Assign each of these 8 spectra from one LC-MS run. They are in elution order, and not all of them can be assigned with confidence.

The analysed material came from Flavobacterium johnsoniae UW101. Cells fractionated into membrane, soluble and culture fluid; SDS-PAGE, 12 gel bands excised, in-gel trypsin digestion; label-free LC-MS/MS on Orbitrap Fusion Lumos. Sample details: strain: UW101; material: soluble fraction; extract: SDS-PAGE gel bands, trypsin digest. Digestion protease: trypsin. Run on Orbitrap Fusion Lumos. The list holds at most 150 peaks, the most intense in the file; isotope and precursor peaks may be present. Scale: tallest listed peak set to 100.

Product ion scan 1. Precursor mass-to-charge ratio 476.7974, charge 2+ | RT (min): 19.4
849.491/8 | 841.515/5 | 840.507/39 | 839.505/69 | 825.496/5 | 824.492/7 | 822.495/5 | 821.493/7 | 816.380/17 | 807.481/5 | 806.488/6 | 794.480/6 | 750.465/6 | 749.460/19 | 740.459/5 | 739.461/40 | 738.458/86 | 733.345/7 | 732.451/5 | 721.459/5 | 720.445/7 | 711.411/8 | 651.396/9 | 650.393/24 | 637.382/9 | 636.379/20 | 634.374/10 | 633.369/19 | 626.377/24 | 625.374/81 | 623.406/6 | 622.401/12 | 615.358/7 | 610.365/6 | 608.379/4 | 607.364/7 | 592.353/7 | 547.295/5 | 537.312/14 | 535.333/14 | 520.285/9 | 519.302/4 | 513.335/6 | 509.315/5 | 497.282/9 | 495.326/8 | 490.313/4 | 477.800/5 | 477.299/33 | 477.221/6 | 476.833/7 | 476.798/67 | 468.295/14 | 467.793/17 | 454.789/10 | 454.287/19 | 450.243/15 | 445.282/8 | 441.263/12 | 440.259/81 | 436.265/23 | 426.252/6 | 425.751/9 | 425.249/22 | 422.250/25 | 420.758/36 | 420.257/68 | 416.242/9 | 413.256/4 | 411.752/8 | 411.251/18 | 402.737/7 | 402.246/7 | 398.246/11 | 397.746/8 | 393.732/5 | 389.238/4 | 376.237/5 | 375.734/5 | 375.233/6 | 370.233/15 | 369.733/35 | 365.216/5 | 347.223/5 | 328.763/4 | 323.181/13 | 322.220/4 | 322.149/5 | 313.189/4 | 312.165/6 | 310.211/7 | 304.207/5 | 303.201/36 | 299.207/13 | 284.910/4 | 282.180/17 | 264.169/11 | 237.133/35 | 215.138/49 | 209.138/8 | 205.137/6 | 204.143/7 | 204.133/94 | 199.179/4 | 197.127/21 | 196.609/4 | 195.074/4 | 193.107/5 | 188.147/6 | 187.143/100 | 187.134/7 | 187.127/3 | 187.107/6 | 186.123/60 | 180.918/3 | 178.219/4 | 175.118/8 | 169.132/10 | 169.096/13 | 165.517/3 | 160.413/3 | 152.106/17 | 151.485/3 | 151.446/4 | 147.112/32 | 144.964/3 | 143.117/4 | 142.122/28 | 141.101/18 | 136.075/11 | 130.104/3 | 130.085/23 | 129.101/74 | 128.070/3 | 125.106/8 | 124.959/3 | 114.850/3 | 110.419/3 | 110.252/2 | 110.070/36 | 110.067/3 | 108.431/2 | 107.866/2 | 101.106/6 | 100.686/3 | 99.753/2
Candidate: LTLK[Carbamidomethyl]HVGK - more likely than not
Assignments: imm(K) = 101.106, imm(H) = 110.070, y1-H2O = 129.101, y1-NH3 = 130.085, y1-H2O 13C = 130.104, y1 = 147.112, y2-H2O = 186.123, y2-NH3 = 187.107, y2-H2O 13C = 187.127, a2 = 187.143, a2 13C = 188.147, b2-H2O = 197.127, y2 = 204.133, y2 13C = 205.137, HV-CO internal = 209.138, b2 = 215.138, HV internal = 237.133, LK[Carbamidomethyl] internal = 299.207, y3 = 303.201, y3 13C = 304.207, b3-H2O = 310.211, y5++ = 313.189, K[Carbamidomethyl]H internal = 323.181, y6++ = 369.733, y6++ 13C = 370.233, b6++ = 375.233, b6++ 13C = 375.734, b6++ 13C2 = 376.237, y7-H2O++ = 411.251, y7-H2O++ 13C = 411.752, y7++ = 420.257, y7++ 13C = 420.758, y4-H2O = 422.250, LK[Carbamidomethyl]H internal = 436.265, y4 = 440.259, y4 13C = 441.263, p-H2O++ = 467.793, p-H2O++ 13C = 468.295, p++ = 476.798, p++ 13C = 477.299, p++ 13C2 = 477.800, b4-H2O = 495.326, b4 = 513.335, LK[Carbamidomethyl]HV internal = 535.333, TLK[Carbamidomethyl]H internal = 537.312, a5 = 622.401, a5 13C = 623.406, y5 = 625.374, y5 13C = 626.377, b5-NH3 = 633.369, b5-NH3 13C = 634.374, b5 = 650.393, b5 13C = 651.396, y6 = 738.458, y6 13C = 739.461, y6 13C2 = 740.459, b6 = 749.460, b6 13C = 750.465, b7 = 806.488, y7-H2O = 821.493, y7-H2O 13C = 822.495, y7 = 839.505, y7 13C = 840.507, y7 13C2 = 841.515

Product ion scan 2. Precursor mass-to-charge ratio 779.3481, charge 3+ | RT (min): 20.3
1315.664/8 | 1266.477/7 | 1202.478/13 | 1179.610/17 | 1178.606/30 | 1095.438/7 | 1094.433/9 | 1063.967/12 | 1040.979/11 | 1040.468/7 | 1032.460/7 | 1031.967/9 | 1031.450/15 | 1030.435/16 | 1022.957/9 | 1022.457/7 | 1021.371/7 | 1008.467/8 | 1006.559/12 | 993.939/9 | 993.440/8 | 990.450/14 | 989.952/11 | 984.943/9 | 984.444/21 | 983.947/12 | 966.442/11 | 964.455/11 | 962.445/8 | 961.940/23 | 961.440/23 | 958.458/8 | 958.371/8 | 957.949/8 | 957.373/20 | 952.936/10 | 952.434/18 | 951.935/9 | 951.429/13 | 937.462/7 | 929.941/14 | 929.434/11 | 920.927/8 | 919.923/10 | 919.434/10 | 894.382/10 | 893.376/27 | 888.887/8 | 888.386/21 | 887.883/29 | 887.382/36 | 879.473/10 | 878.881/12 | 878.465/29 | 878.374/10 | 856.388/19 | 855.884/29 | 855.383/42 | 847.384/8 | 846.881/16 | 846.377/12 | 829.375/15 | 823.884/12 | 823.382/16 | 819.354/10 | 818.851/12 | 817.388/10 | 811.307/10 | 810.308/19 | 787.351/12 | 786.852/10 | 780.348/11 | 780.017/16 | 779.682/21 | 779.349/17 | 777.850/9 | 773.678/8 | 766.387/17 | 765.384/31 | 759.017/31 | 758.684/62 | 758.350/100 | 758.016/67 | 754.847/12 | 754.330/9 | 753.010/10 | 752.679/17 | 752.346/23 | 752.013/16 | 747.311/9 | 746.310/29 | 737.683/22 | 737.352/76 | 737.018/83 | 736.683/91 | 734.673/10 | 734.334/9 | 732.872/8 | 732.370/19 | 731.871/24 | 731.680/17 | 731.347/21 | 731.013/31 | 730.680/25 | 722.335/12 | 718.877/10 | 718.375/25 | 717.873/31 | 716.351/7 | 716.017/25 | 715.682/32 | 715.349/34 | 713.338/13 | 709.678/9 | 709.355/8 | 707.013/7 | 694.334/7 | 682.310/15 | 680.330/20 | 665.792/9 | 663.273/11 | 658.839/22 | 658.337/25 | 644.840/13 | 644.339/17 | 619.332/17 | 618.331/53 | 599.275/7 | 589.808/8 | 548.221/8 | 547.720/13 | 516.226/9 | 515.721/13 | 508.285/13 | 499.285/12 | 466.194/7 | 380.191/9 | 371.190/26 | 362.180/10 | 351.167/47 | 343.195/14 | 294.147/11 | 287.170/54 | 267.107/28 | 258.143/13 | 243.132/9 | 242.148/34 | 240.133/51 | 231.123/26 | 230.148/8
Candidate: AGIEKHELKGDHFM[Dioxidation]MNDGM[Oxidation]K - about even; or AGIEKHELKGDHFMM[Dioxidation]NDGM[Oxidation]K - about even
Source protein: Alkyl hydroperoxide reductase/ Thiol specific antioxidant/ Mal allergen (Fjoh_3503, A5FE43); Protein's organism: Flavobacterium johnsoniae
Assignments for the leading candidate: y2-CH4SO = 230.148, b3 = 242.148, y3-CH4SO = 287.170, y2 = 294.147, a4 = 343.195, y3 = 351.167, HEL-H2O internal = 362.180, b4 = 371.190, HEL internal = 380.191, y4 = 466.194, b5 = 499.285, IEKH internal = 508.285, b11++ = 589.808, b6-H2O = 618.331, b6-H2O 13C = 619.332, b12++ = 658.337, b12++ 13C = 658.839, b13++ = 731.871, b13++ 13C = 732.370, b13++ 13C2 = 732.872, p-CH4SO+++ = 758.016, p-CH4SO+++ 13C = 758.350, p-CH4SO+++ 13C2 = 758.684, p-CH4SO+++ 13C3 = 759.017, b7 = 765.384, b7 13C = 766.387, p-NH3+++ = 773.678, p+++ = 779.349, p+++ 13C = 779.682, p+++ 13C2 = 780.017, p+++ 13C3 = 780.348, y7-CH4SO = 810.308, y7-CH4SO 13C = 811.307, b8 = 878.465, b8 13C = 879.473, y8-CH4SO = 957.373, y8-CH4SO 13C = 958.371, b17++ = 993.440, b17++ 13C = 993.939, b9 = 1006.559, y8 = 1021.371, y9-CH4SO = 1094.433, y9-CH4SO 13C = 1095.438, b11 = 1178.606, b11 13C = 1179.610, y11-CH4SO = 1266.477, b12 = 1315.664

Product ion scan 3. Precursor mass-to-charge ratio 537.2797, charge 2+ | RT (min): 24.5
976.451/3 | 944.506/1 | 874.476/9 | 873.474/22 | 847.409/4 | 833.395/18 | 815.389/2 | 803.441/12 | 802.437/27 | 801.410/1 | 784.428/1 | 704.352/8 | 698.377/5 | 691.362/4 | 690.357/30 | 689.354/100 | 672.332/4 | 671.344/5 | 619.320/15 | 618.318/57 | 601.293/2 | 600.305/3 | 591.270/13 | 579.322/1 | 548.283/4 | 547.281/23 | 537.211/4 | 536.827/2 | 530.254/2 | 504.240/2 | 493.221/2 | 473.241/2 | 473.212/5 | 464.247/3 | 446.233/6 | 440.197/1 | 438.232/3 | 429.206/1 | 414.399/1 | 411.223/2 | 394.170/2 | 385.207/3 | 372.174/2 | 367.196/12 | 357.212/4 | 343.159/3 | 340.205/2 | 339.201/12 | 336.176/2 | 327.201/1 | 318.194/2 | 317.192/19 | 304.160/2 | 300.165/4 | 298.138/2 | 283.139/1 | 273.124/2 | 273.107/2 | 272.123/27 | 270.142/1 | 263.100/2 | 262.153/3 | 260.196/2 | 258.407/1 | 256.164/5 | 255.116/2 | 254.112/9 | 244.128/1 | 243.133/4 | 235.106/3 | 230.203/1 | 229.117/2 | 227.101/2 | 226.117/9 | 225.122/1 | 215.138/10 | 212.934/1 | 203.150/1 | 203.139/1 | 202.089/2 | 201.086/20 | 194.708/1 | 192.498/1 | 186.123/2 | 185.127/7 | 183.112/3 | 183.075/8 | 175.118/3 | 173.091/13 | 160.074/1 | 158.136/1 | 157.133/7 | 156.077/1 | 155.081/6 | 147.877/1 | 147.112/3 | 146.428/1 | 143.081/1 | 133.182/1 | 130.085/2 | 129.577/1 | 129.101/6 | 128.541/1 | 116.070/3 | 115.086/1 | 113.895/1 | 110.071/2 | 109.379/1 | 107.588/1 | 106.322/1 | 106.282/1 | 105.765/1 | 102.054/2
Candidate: EAALAATENR[Dimethyl] - highly likely
Mods: dimethylation on R10; Calculated mass: 1072.5513 Da; Source protein: Dihydrolipoyl dehydrogenase (Fjoh_2133, A5FI10); Protein's organism: Flavobacterium johnsoniae
Assignments: a1 = 102.054, AA-CO internal = 115.086, AA internal = 143.081, AL-CO internal = 157.133, AL-CO internal 13C = 158.136, a2 = 173.091, b2-H2O = 183.075, AL internal = 185.127, y1-NH3 = 186.123, b2 = 201.086, b2 13C = 202.089, y1 = 203.150, a3 = 244.128, b3-H2O = 254.112, b3-H2O 13C = 255.116, AAL internal = 256.164, b3 = 272.123, b3 13C = 273.124, y2-NH3 = 300.165, y2 = 317.192, y2 13C = 318.194, AALA internal = 327.201, y6-H2O++ = 336.176, a4 = 357.212, b4-H2O = 367.196, b4 = 385.207, y3-NH3 = 429.206, b5-H2O = 438.232, y3 = 446.233, y9-NH3++ = 464.247, y4-NH3 = 530.254, y4 = 547.281, y4 13C = 548.283, y5-H2O = 600.305, y5-NH3 = 601.293, y5 = 618.318, y5 13C = 619.320, y6-H2O = 671.344, y6-NH3 = 672.332, y6 = 689.354, y6 13C = 690.357, y6 13C2 = 691.362, y7-H2O = 784.428, y7 = 802.437, y7 13C = 803.441, y8 = 873.474, y8 13C = 874.476, y9 = 944.506

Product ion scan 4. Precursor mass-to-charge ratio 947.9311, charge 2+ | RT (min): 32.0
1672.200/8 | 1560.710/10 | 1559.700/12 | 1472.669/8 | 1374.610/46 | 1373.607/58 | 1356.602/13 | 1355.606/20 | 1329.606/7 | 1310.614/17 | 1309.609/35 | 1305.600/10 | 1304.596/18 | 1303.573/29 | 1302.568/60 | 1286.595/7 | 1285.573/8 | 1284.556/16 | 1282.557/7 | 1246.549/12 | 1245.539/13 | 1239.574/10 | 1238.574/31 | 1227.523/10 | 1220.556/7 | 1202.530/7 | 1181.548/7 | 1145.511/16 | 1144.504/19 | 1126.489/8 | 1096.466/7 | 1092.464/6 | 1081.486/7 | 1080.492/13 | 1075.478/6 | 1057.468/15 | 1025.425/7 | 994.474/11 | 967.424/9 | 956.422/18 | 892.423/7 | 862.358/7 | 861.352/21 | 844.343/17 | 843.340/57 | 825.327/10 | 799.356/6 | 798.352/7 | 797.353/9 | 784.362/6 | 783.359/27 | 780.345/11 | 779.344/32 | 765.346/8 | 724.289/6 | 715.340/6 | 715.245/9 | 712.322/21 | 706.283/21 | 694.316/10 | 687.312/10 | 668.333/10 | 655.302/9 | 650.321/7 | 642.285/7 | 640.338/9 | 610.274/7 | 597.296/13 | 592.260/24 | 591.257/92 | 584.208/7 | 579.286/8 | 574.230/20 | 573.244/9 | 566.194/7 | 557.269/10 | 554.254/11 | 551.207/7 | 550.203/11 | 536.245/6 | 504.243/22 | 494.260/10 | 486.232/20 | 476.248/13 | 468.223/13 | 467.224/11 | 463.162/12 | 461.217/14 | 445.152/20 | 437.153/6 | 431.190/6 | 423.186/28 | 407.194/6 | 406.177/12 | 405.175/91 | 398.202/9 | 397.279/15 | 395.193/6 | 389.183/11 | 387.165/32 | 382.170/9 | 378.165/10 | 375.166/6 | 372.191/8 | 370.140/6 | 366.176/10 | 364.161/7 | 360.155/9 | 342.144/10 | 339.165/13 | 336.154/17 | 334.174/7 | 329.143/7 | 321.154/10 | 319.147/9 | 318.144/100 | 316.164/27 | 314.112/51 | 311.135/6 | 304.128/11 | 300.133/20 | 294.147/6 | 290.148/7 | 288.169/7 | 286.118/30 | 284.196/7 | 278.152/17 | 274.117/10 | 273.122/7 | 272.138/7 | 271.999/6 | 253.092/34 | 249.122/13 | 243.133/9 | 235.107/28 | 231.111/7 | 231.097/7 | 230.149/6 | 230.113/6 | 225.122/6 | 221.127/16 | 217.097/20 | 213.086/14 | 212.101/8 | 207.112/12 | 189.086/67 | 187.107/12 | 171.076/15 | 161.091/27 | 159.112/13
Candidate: STFSVAGTSTLHDW[Oxidation]E[Dehydrated]MK - highly likely
Mods: oxidation on W14 and dehydration on E15; Calculated mass: 1893.8567 Da; Source protein: Lipid/polyisoprenoid-binding YceI-like domain-containing protein (Fjoh_1780, A5FJ04); Protein's organism: Flavobacterium johnsoniae
Assignments: SV-CO internal = 159.112, a2 = 161.091, b2-H2O = 171.076, SV internal = 187.107, b2 = 189.086, FS-CO internal = 207.112, AGT-H2O internal = 212.101, FS-H2O internal = 217.097, TF-CO internal = 221.127, AGT internal = 230.113, TF-H2O internal = 231.111, FS internal = 235.107, TF internal = 249.122, HD internal = 253.092, y2 = 278.152, W[Oxidation]E[Dehydrated]-CO internal = 286.118, W[Oxidation]E[Dehydrated] internal = 314.112, FSV-H2O internal = 316.164, b3-H2O = 318.144, b3-H2O 13C = 319.147, FSV internal = 334.174, b3 = 336.154, LHD internal = 366.176, y3 = 389.183, a4 = 395.193, b4-H2O = 405.175, b4-H2O 13C = 406.177, b4 = 423.186, W[Oxidation]E[Dehydrated]M internal = 445.152, TLHD internal = 467.224, b5-H2O = 504.243, HDW[Oxidation]E[Dehydrated] internal = 566.194, y4-H2O = 573.244, y4-NH3 = 574.230, y4 = 591.257, y4 13C = 592.260, y12++ = 687.312, y5 = 706.283, y6-H2O = 825.327, y6 = 843.340, y6 13C = 844.343, y7 = 956.422, y8 = 1057.468, y9-H2O = 1126.489, y9 = 1144.504, y9 13C = 1145.511, y10 = 1245.539, y10 13C = 1246.549, y11-H2O = 1284.556, b13-H2O = 1286.595, y11 = 1302.568, y11 13C = 1303.573, b13 = 1304.596, b13 13C = 1305.600, y12-H2O = 1355.606, y12-H2O 13C = 1356.602, y12 = 1373.607, y12 13C = 1374.610, y13 = 1472.669, y14 = 1559.700, y14 13C = 1560.710

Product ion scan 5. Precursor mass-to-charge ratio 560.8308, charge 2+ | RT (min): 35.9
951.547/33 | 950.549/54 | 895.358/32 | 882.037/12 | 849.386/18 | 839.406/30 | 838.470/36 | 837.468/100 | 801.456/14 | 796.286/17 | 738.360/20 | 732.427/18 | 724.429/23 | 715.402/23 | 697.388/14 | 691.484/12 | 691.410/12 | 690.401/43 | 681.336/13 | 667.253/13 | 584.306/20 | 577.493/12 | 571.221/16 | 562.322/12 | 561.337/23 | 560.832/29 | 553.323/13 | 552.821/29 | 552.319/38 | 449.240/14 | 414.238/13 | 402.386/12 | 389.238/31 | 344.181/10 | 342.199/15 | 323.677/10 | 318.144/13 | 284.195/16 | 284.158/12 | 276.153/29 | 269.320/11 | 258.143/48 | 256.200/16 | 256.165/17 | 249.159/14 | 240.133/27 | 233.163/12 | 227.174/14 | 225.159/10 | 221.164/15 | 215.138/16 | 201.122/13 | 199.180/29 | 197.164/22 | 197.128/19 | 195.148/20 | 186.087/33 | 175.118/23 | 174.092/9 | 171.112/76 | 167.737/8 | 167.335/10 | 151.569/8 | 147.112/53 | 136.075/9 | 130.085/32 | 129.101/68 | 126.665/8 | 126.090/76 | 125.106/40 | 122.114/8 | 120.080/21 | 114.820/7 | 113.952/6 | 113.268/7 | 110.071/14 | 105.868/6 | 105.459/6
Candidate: [Acetyl]-KLFSTLLEK - highly likely
Mods: acetylation on the N-terminus; Calculated mass: 1119.6540 Da; Source protein: Aldo/keto reductase (Fjoh_0714, A5FM22); Protein's organism: Flavobacterium johnsoniae
Assignments: imm(F) = 120.080, y1-H2O = 129.101, y1-NH3 = 130.085, y1 = 147.112, b1 = 171.112, a2 = 256.200, y2-H2O = 258.143, y2 = 276.153, b2 = 284.195, y3 = 389.238, b3-NH3 = 414.238, LFST internal = 449.240, p-NH3++ = 552.319, p-NH3++ 13C = 552.821, p-NH3++ 13C2 = 553.323, p++ = 560.832, p++ 13C = 561.337, y6 = 690.401, y6 13C = 691.410, b6-NH3 = 715.402, b6 = 732.427, y7 = 837.468, y7 13C = 838.470, y8 = 950.549, y8 13C = 951.547

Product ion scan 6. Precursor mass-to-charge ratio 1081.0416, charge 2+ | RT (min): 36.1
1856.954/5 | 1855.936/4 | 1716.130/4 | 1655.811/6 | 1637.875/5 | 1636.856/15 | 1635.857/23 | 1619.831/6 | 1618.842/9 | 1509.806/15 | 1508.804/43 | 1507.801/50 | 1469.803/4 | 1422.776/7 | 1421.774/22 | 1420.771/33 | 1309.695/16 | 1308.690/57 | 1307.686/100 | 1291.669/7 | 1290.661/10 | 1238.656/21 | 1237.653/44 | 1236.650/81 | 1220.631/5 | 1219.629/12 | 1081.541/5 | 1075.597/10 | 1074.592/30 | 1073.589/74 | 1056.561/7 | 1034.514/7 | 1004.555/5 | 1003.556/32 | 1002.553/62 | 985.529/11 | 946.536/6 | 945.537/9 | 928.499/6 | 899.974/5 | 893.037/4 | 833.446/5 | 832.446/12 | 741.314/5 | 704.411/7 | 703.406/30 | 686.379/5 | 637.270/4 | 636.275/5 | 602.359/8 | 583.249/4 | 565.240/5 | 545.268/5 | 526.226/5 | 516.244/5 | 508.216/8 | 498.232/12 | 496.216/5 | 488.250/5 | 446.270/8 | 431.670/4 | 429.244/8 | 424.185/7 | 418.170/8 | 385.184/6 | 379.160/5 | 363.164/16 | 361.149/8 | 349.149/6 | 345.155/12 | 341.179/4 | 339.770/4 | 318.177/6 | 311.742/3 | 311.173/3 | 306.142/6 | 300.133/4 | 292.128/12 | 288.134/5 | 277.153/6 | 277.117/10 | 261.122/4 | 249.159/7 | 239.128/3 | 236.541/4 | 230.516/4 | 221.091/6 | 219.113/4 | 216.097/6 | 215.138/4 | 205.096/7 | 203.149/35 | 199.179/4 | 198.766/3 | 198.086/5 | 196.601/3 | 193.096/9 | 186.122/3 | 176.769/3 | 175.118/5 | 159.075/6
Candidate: SAFGYQSLAYAGLETGVKDR[Dimethyl] - highly likely
Mods: dimethylation on R20; Calculated mass: 2160.0851 Da; Source protein: 4-hydroxyphenylpyruvate dioxygenase (Fjoh_0729, A5FM06); Protein's organism: Flavobacterium johnsoniae
Assignments: b2 = 159.075, y1-NH3 = 186.122, GY-CO internal = 193.096, QS-H2O internal = 198.086, y1 = 203.149, FG internal = 205.096, QS internal = 216.097, AF internal = 219.113, GY internal = 221.091, b3-H2O = 288.134, YQ internal = 292.128, b3 = 306.142, y2 = 318.177, b4-H2O = 345.155, GYQ internal = 349.149, YQS-H2O internal = 361.149, b4 = 363.164, YQS internal = 379.160, y3-NH3 = 429.244, y3 = 446.270, FGYQ internal = 496.216, a5 = 498.232, b5-H2O = 508.216, b5 = 526.226, y5 = 602.359, b6-H2O = 636.275, y6-NH3 = 686.379, y6 = 703.406, y6 13C = 704.411, b7 = 741.314, y7 = 832.446, y7 13C = 833.446, y16++ = 899.974, y8-NH3 = 928.499, y8 = 945.537, y8 13C = 946.536, y9-NH3 = 985.529, y9 = 1002.553, y9 13C = 1003.556, y9 13C2 = 1004.555, y10-NH3 = 1056.561, y10 = 1073.589, y10 13C = 1074.592, y10 13C2 = 1075.597, y11-NH3 = 1219.629, y11-NH3 13C = 1220.631, y11 = 1236.650, y11 13C = 1237.653, y11 13C2 = 1238.656, y12-NH3 = 1290.661, y12-NH3 13C = 1291.669, y12 = 1307.686, y12 13C = 1308.690, y12 13C2 = 1309.695, y13 = 1420.771, y13 13C = 1421.774, y13 13C2 = 1422.776, y14 = 1507.801, y14 13C = 1508.804, y14 13C2 = 1509.806, y15-NH3 = 1618.842, y15 = 1635.857, y15 13C = 1636.856, y17 = 1855.936, y17 13C = 1856.954

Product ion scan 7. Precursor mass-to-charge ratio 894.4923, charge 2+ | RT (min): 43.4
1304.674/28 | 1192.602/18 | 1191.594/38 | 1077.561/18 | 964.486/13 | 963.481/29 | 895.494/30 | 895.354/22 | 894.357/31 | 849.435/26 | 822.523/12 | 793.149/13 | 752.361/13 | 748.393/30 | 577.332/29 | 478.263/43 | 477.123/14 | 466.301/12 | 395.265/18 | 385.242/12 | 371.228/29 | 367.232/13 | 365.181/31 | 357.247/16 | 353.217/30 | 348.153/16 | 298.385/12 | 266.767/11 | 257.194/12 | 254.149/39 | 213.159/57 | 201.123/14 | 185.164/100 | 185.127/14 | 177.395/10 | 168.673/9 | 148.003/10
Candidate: VIASLIDLNTGNVLW[Dioxidation]K - highly likely
Mods: dioxidation on W15; Calculated mass: 1786.9829 Da; Source protein: Pyrrolo-quinoline quinone repeat domain-containing protein (Fjoh_0237, A5FNF3); Protein's organism: Flavobacterium johnsoniae
Assignments: IA internal = 185.127, a2 = 185.164, SL internal = 201.123, b2 = 213.159, y2-NH3 = 348.153, b4-H2O = 353.217, y2 = 365.181, b4 = 371.228, IASL internal = 385.242, b5-H2O = 466.301, y3 = 478.263, y4 = 577.332, y6 = 748.393, y7 = 849.435, y8 = 963.481, y8 13C = 964.486, y10 = 1191.594, y10 13C = 1192.602, y11 = 1304.674

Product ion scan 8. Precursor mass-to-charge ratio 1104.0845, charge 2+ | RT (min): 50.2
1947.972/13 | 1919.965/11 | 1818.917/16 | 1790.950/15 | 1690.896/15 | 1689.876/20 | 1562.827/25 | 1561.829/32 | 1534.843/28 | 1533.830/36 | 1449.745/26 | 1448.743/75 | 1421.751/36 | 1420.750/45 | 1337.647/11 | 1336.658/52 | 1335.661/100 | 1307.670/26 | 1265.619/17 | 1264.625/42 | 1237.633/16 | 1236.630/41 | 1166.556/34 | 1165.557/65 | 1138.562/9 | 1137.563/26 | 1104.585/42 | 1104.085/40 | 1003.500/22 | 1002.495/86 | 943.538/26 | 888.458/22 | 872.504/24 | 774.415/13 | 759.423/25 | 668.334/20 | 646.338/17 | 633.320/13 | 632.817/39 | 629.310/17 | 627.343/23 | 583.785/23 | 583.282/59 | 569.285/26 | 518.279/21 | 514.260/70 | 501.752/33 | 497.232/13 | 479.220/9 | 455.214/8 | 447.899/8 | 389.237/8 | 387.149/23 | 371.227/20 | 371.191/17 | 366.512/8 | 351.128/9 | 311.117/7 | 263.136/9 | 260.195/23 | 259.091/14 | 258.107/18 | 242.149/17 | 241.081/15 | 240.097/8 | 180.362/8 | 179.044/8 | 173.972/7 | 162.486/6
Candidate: [Acetyl]-RSIDIFNNYVALLQEELK - about even
Assignments: QE-H2O internal = 240.097, EE-H2O internal = 241.081, LQ internal = 242.149, QE internal = 258.107, EE internal = 259.091, y2 = 260.195, YV internal = 263.136, LQE internal = 371.191, y3-H2O = 371.227, QEE internal = 387.149, y3 = 389.237, b4-NH3 = 497.232, b4 = 514.260, y4 = 518.279, b9++ = 583.282, b9++ 13C = 583.785, b5 = 627.343, y5-NH3 = 629.310, b10++ = 632.817, b10++ 13C = 633.320, y5 = 646.338, b11++ = 668.334, y6 = 759.423, b6 = 774.415, y7 = 872.504, b7 = 888.458, y8 = 943.538, b8 = 1002.495, b8 13C = 1003.500, p++ = 1104.085, p++ 13C = 1104.585, a9 = 1137.563, a9 13C = 1138.562, b9 = 1165.557, b9 13C = 1166.556, a10 = 1236.630, a10 13C = 1237.633, b10 = 1264.625, b10 13C = 1265.619, a11 = 1307.670, b11 = 1335.661, b11 13C = 1336.658, a12 = 1420.750, a12 13C = 1421.751, b12 = 1448.743, b12 13C = 1449.745, a13 = 1533.830, a13 13C = 1534.843, b13 = 1561.829, b13 13C = 1562.827, b14 = 1689.876, b15 = 1818.917, a16 = 1919.965, b16 = 1947.972